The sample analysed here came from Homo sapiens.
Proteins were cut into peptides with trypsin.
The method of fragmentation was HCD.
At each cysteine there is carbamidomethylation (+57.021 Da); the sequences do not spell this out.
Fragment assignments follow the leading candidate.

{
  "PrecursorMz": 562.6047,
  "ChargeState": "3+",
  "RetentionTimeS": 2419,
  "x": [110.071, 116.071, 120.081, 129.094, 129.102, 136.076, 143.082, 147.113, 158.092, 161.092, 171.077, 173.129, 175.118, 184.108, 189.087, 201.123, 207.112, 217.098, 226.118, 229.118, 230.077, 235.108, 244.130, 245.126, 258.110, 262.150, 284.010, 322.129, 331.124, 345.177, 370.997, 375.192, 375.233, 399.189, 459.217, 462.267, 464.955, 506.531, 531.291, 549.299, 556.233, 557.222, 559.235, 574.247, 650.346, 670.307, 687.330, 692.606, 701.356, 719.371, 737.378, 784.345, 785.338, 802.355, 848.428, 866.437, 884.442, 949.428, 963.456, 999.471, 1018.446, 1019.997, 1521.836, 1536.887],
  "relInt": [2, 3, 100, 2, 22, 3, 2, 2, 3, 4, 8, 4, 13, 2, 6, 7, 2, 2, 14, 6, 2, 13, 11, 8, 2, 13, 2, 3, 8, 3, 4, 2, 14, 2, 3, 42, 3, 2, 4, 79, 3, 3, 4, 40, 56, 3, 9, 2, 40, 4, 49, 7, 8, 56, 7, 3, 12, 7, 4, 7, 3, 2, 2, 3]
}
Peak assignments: {"120.081": "imm. F", "158.092": "y1-NH3", "161.092": "internal-ST-CO", "171.077": "internal-ST-H2O", "173.129": "internal-SL-CO", "175.118": "y1", "189.087": "internal-ST", "201.123": "internal-SL", "207.112": "internal-FS-CO", "217.098": "internal-FS-H2O", "226.118": "b2-H2O", "229.118": "internal-DL", "230.077": "internal-ND", "235.108": "internal-FS", "244.130": "b2", "245.126": "y2-NH3", "262.150": "y2", "331.124": "internal-TND", "345.177": "b3", "375.233": "y3", "459.217": "b4", "462.267": "y4", "531.291": "y5-H2O", "549.299": "y5", "556.233": "b5-H2O", "557.222": "b5-NH3", "574.247": "b5", "650.346": "y6", "670.307": "b6-NH3", "687.330": "b6", "719.371": "y7-H2O", "737.378": "y7", "784.345": "b7-H2O", "785.338": "b7-NH3", "802.355": "b7", "866.437": "y8-H2O", "884.442": "y8", "949.428": "b8", "999.471": "y9", "1018.446": "b9-H2O"}
Rank 1: N(deam)KTNDLDFSTSSLSR - 0.95
Modifications: deamidation on N1
Elemental formula: C69H112N20O29
Calculated mass: 1684.7904 Da
Error: +1.1 ppm
Cleavages seen: 13 of 14
Observed mass: 1684.792 Da
Order taken from the database: N1-K2